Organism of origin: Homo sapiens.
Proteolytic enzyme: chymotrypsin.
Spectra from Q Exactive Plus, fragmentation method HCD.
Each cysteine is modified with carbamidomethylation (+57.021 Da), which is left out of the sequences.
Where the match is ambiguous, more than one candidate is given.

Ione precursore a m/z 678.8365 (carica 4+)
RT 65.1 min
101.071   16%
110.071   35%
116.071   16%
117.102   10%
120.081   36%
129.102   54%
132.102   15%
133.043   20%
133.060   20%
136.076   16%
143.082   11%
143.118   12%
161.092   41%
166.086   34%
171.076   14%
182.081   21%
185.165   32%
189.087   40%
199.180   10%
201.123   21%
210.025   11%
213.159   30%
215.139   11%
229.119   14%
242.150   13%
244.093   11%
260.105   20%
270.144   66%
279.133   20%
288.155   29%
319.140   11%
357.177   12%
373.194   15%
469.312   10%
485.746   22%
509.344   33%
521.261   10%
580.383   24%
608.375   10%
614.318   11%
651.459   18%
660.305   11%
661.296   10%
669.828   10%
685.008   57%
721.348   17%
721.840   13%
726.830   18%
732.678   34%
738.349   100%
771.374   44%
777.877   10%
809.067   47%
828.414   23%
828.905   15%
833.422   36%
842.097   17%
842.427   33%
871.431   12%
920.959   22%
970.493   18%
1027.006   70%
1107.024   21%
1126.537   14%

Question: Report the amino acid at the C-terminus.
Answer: Tyrosine (Y)

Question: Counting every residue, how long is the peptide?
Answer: The peptide has 25 residues.

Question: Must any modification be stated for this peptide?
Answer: No, none to report.

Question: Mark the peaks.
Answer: 738.349 y20+++, 1027.006 y19++, 270.144 b3-H2O, 685.008 y19+++, 809.067 y22+++, 771.374 y21+++, 161.092 a2, 189.087 b2, 833.422 y7, 110.071 immonium H, 842.427 y23+++ iso1, 185.165 internal VL-CO, 213.159 internal VL, 288.155 b3, 828.414 y15++, 920.959 y17++, 485.746 y8++, 201.123 internal TV, 182.081 y1, 1107.024 y20++, 133.043 immonium C(cam), 260.105 internal VC, 970.493 y8, 721.348 y13++, 842.097 y23+++, 136.076 immonium Y, 171.076 b2-H2O, 143.082 internal AA, 215.139 internal TI, 319.140 y2, 614.318 y17+++, 521.261 y9++, 777.877 y14++

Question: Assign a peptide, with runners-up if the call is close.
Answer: TSVLVCPDGKTIEAEAAHGTVTRHY
Match probability: 99%
Lower-ranked matches: none in contention

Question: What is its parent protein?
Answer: Isocitrate dehydrogenase [NADP], mitochondrial (IDH2, P48735), residues 331 to 355.

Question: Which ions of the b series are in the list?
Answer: b2 and b3.

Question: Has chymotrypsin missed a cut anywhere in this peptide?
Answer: Missed cleavage count: 1; located after L4.

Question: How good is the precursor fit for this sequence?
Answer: The theoretical m/z is 678.8407, which gives an error of -6.2 ppm.